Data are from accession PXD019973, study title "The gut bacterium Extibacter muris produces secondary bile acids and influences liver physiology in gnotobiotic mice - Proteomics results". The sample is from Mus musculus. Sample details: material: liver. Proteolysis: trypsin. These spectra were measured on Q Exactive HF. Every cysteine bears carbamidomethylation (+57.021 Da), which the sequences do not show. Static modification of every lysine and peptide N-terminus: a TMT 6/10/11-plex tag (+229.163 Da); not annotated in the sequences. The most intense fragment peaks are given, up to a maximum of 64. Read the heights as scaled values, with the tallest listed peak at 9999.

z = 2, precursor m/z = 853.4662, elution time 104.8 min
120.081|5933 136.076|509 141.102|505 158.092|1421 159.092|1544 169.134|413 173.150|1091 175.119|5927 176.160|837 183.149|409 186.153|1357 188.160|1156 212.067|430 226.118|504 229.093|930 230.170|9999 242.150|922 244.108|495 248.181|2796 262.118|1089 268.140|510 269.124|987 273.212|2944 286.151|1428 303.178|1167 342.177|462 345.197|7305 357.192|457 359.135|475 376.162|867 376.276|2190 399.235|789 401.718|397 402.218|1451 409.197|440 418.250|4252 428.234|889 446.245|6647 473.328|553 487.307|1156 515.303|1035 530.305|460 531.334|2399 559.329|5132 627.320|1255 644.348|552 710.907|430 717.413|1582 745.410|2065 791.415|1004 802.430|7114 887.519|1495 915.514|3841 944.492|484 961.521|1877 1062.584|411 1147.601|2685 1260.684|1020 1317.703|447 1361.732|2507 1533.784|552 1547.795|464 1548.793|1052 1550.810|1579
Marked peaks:
* 175.119 = y1
* 303.178 = y2
* 530.305 = y4
* 644.348 = y5
* 791.415 = y6
* 961.521 = y8
* 1147.601 = y9
* 1260.684 = y10
* 1361.732 = y11
* 345.197 = b1
* 446.245 = b2
* 559.329 = b3
* 745.410 = b4
* 802.430 = b5
* 915.514 = b6
* 1062.584 = b7
* 158.092 = y1-NH3
* 286.151 = y2-NH3
* 399.235 = y3-NH3
* 627.320 = y5-NH3
* 944.492 = y8-NH3
* 428.234 = b2-H2O
* 418.250 = a2
* 531.334 = a3
* 717.413 = a4
* 887.519 = a6
* 229.093 = NN internal
* 242.150 = LQ internal
* 244.108 = WG internal
* 262.118 = FN internal
* 342.177 = NNL internal
* 357.192 = LWG internal
* 376.162 = FNN internal
* 120.081 = imm. F
* 159.092 = imm. W
* 230.170 = whole tag
Best hit: DTLWGLFNNLQR
P(correct): 99%
Modifications: only the fixed ones | Elemental formula: C75[13C]4H121N20[15N]O21 | Calculated monoisotopic mass: 1704.9150 Da | Intensity explained: 77% | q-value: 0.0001 | Protein match: Mitochondrial antiviral-signaling protein (Mavs, Q8VCF0) | Position in protein: 53-64